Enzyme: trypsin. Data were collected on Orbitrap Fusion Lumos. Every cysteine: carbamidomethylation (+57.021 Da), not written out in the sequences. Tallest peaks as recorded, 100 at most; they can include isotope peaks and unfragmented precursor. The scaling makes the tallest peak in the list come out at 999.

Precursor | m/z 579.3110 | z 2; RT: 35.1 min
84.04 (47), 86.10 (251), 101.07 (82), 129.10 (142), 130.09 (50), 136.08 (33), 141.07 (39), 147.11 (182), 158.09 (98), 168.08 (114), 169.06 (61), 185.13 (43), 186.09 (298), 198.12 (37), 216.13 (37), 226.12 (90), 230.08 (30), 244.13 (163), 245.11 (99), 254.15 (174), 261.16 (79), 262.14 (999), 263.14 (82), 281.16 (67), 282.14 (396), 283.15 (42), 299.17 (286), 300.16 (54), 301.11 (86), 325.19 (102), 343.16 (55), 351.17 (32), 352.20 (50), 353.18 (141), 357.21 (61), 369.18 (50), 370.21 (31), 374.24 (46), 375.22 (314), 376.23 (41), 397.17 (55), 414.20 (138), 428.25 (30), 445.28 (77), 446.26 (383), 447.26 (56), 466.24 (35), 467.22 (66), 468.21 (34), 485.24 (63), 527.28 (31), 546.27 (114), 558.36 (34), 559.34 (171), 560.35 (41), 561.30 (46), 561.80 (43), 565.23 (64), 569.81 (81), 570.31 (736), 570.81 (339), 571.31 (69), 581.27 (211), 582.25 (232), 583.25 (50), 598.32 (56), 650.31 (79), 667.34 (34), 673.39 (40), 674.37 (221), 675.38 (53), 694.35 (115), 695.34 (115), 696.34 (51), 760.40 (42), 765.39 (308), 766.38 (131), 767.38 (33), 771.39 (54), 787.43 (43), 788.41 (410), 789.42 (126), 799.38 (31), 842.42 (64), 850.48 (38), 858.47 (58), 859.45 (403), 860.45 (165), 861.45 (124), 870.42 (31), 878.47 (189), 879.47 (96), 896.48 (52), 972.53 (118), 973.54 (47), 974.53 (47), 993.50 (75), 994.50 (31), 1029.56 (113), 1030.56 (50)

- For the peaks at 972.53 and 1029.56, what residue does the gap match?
  The residue mass of glycine (G) is 57.02, which matches the gap of 57.03.

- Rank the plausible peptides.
  QGLANDIALN(+0.98)K (prob. 0.99)

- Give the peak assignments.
  y2 262.14
prec-H2O^2 570.31
y7 788.41
y8 859.45
b3-NH3 282.14
y4 446.26
prec-H2O^2 13C 570.81
y3 375.22
b8-H2O 765.39
b2 186.09
b3 299.17
immonium L/I 86.10
b6-NH3 582.25
y6 674.37
b6-H2O 581.27
b9-H2O 878.47
y1 147.11
y5 559.34
y8 13C 860.45
y2-H2O 244.13
y1-H2O 129.10
b4-NH3 353.18
int LAND 414.20
y7 13C 789.42
y8 13C2 861.45
y9 972.53
b7-NH3 695.34
b7-H2O 694.35
b2-H2O 168.08
y10 1029.56
y2-NH3 245.11
a2 158.09
b9-H2O 13C 879.47
int AND 301.11
y2 13C 263.14
a1 101.07
b10-H2O 993.50
prec-H2O^2 13C2 571.31
b3-H2O 281.16
b5-NH3 467.22
y8-NH3 842.42
y3-H2O 357.21
b2-NH3 169.06
y4 13C 447.26
int NDI 343.16
y7-NH3 771.39
int DIA 300.16
y6 13C 675.38
b9 896.48
b7-NH3 13C 696.34
b6-NH3 13C 583.25
b4-H2O 352.20
y10 13C 1030.56
y1-NH3 130.09
immonium Q-NH3 84.04
y9 13C2 974.53
y9 13C 973.54
int LA 185.13
b3-NH3 13C 283.15
y3 13C 376.23
y5 13C 560.35
b5-H2O 466.24
b10-H2O 13C 994.50
b4 370.21
int ND 230.08
y4-H2O 428.25

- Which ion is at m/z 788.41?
  m/z 788.41: y7, the last 7 residues (NDIALNK), charge 1+.

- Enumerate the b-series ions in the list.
  b2, b3, b4 and b9.